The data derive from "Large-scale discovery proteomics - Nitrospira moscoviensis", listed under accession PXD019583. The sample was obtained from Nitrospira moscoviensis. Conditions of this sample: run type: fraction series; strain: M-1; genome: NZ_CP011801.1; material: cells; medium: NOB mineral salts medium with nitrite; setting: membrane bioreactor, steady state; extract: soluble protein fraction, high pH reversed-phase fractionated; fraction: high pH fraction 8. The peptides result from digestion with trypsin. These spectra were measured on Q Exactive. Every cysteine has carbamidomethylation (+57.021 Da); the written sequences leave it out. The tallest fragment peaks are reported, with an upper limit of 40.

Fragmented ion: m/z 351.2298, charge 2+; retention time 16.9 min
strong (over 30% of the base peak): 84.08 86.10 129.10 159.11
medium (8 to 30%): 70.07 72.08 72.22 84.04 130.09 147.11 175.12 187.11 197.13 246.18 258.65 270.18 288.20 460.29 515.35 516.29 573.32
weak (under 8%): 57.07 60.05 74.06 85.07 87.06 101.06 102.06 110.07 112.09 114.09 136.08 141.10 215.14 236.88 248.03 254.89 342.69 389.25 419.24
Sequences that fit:
1. SVGVIVK - fairly high, 90%
Modifications: none
Matched intensity: 60%
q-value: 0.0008
Taxon: Nitrospira moscoviensis
Interpreted peaks: 84.08 is imm K-NH3; 159.11 is a2+; 86.10 is imm L/I; 129.10 is y1-H2O+; 270.18 is internal GVI; 72.08 is imm V; 515.35 is y5+; 147.11 is y1+; 246.18 is y2+; 187.11 is b2+; 130.09 is y1-NH3+; 60.05 is a1+